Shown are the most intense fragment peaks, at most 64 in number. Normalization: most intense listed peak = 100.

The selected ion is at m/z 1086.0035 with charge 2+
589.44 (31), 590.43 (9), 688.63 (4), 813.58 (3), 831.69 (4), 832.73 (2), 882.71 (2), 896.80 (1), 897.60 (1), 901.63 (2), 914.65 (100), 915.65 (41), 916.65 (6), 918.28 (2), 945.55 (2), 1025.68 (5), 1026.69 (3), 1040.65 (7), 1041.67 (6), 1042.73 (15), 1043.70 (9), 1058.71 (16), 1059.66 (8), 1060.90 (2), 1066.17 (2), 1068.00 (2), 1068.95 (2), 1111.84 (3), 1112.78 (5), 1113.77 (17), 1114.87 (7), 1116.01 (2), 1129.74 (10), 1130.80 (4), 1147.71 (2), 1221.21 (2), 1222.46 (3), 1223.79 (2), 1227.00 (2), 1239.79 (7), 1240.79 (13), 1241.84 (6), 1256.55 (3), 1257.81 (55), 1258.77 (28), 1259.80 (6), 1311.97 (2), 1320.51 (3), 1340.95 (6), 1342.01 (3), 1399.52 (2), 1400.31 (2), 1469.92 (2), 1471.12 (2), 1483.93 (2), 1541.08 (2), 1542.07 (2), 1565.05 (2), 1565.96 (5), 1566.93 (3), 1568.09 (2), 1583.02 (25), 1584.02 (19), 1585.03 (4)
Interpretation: EVDESAAENIAQPEVPEESK
Est. probability: 0.90
PTMs: none; Formula: C90H143N23O39; Theoretical neutral mass: 2169.9914 Da; Mass error: +0.5 ppm; Bonds covered: 8 of 19; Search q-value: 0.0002; Measured neutral mass: 2169.992 Da
Peaks accounted for:
y5: 589.44
y5 13C: 590.43
y6: 688.63
b8-H2O: 813.58
b8: 831.69
b8 13C: 832.73
y8: 914.65
y8 13C: 915.65
b9: 945.55
y9-NH3: 1025.68
y9-NH3 13C: 1026.69
b10-H2O: 1040.65
y9: 1042.73
y9 13C: 1043.70
b10: 1058.71
b10 13C: 1059.66
b11-H2O: 1111.84
b11-NH3: 1112.78
y10: 1113.77
y10 13C: 1114.87
b11: 1129.74
b11 13C: 1130.80
b12-H2O: 1239.79
b12-NH3: 1240.79
b12-NH3 13C: 1241.84
b12: 1257.81
b12 13C: 1258.77
y12: 1340.95
y12 13C: 1342.01
y13: 1469.92
b14: 1483.93
b15-NH3: 1565.96
b15-NH3 13C: 1566.93
b15: 1583.02
b15 13C: 1584.02

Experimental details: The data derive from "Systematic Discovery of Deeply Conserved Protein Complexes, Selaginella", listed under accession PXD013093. Source organism: Selaginella moellendorffii. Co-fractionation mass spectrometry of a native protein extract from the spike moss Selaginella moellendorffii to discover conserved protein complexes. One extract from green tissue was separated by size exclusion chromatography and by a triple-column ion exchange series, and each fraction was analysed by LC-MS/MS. Experimental condition: run type: fraction series; material: green tissue; extract: native protein extract, size exclusion chromatography; fraction: SEC fraction 04. Peptides were generated by digestion with trypsin. Data acquired on Orbitrap Fusion Lumos. Low-resolution MS/MS; allow 0.5 m/z on fragment masses.